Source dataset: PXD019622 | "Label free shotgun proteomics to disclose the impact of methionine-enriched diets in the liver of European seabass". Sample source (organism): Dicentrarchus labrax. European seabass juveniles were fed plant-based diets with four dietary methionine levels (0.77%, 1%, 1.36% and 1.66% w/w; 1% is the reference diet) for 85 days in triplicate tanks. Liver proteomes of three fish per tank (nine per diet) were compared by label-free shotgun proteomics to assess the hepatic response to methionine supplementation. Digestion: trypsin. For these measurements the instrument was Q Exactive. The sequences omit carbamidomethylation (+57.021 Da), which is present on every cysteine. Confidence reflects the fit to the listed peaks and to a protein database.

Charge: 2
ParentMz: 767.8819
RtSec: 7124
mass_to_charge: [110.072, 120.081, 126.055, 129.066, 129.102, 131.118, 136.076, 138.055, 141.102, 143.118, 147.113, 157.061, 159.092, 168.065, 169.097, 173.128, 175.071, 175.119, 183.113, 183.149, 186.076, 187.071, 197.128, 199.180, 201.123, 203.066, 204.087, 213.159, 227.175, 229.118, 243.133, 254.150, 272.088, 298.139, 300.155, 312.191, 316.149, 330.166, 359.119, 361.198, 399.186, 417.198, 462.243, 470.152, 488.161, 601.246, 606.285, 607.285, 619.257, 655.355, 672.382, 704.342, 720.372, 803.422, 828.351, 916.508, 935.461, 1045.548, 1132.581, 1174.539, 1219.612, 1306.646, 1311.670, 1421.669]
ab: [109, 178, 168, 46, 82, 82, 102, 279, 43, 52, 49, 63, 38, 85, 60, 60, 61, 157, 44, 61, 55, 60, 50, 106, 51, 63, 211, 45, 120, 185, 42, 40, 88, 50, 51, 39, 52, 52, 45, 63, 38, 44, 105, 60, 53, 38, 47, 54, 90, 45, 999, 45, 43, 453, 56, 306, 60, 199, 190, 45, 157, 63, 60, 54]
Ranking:
1. LN(+0.98)SSSELMPITWR - secure, 99%
Chemical formula: C67H107N17O22S
Theoretical neutral mass: 1533.7497 Da
Precursor error: -0.3 ppm
Bonds covered: 11 of 12
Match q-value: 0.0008
Species: Dicentrarchus labrax
Order not fixed by the main ion series: P9-I10
Interpreted peaks: int(SS-18) 157.061, Imm-W 159.092, int(SS) 175.071, y1 175.119, a2 201.123, int(N(+0.98)S) 203.066, b2 229.118, int(EL) 243.133, b3-18 298.139, int(PIT) 312.191, b3 316.149, int(SEL) 330.166, y2 361.198, int(SSEL) 417.198, y3 462.243, b6-18 601.246, b6 619.257, y5-17 655.355, y5 672.382, y6 803.422, y7 916.508, y8 1045.548, y9 1132.581, y10 1219.612, y11 1306.646, y12 1421.669